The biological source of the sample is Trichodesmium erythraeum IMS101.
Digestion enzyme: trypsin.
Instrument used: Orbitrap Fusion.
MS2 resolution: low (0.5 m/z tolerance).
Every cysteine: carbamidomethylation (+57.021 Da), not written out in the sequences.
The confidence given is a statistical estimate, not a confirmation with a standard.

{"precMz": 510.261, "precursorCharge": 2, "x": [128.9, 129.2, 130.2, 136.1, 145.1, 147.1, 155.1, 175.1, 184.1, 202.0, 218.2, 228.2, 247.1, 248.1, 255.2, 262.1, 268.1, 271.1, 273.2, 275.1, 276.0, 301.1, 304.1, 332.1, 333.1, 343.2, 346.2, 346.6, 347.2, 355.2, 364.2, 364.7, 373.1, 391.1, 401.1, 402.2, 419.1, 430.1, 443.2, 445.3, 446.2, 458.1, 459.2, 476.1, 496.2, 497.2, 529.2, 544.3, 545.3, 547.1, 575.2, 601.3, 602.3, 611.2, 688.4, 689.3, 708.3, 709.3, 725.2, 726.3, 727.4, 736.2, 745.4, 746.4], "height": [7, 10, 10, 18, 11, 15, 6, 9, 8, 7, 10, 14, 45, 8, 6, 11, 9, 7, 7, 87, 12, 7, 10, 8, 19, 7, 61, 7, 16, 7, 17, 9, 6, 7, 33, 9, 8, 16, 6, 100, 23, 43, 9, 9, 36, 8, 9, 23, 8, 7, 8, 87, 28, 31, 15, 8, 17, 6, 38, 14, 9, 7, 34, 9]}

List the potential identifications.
{"[Gln->pyro-Glu]-QYGSGVVAGAK": "99%"}

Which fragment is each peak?
immonium Y 136.1 | y1 147.1 | y2 218.2 | a2 247.1 | y3 275.1 | y7^2 301.1 | a3 304.1 | b3 332.1 | y4 346.2 | a4 391.1 | b4-18 401.1 | b4 419.1 | y5 445.3 | y5 M+1 446.2 | b5-18 458.1 | b5 476.1 | y6 544.3 | y6 M+1 545.3 | b6 575.2 | y7 601.3 | y7 M+1 602.3 | y8 688.4 | y8 M+1 689.3 | y9 745.4 | y9 M+1 746.4